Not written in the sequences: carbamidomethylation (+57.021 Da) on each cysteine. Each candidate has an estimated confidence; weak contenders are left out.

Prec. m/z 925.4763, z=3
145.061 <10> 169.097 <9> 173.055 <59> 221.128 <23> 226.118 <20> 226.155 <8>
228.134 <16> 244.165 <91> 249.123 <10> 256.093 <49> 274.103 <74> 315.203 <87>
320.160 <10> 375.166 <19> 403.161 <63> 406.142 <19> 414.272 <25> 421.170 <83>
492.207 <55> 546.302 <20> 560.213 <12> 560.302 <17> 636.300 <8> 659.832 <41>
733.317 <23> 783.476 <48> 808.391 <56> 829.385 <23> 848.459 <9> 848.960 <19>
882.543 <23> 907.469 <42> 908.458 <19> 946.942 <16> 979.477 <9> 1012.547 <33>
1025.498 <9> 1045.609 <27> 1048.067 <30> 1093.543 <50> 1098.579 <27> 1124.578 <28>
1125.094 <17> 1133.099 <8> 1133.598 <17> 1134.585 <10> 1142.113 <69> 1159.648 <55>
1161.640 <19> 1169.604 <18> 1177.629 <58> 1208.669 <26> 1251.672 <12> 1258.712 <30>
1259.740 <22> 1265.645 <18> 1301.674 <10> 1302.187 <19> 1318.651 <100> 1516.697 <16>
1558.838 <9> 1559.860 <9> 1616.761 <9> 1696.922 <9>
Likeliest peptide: [Carbamyl]-ETFASTASQLHSNVVNYVQQIVAPK
Confidence: 0.99
Not ruled out: none
Modified residues: carbamylation on the N-terminus; Theoretical neutral mass: 2773.4035 Da; Order not shown by the fragments: S8-L10, S12-V14, Q19-I21, P24-K25
Ions assigned: {"145.061": "a1", "169.097": "int(AP)", "173.055": "b1", "221.128": "int(TF-CO)", "226.155": "y2-H2O", "228.134": "int(VQ)", "244.165": "y2", "249.123": "int(TF)", "256.093": "b2-H2O", "274.103": "b2", "315.203": "y3", "320.160": "int(TFA)", "403.161": "b3-H2O", "414.272": "y4", "421.170": "b3", "492.207": "b4", "733.317": "b7-H2O", "783.476": "y7", "808.391": "b15(2+)", "848.459": "y15(2+)", "882.543": "y8", "946.942": "b17(2+)", "1012.547": "y18(2+)", "1045.609": "y9", "1048.067": "y19(2+)", "1098.579": "y20(2+)", "1133.099": "y21-H2O(2+)", "1133.598": "y21-NH3(2+)", "1142.113": "y21(2+)", "1159.648": "y10", "1177.629": "y22(2+)", "1258.712": "y11", "1301.674": "y24(2+)", "1516.697": "b14", "1558.838": "y14"}

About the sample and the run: The sample derives from Homo sapiens. Experimental condition: strain: NB4; material: cells; medium: RPMI-1640; method: label-free nanoLC-MS/MS, Q Exactive, Top10 HCD. The protease used was trypsin. Fragmentation method: HCD.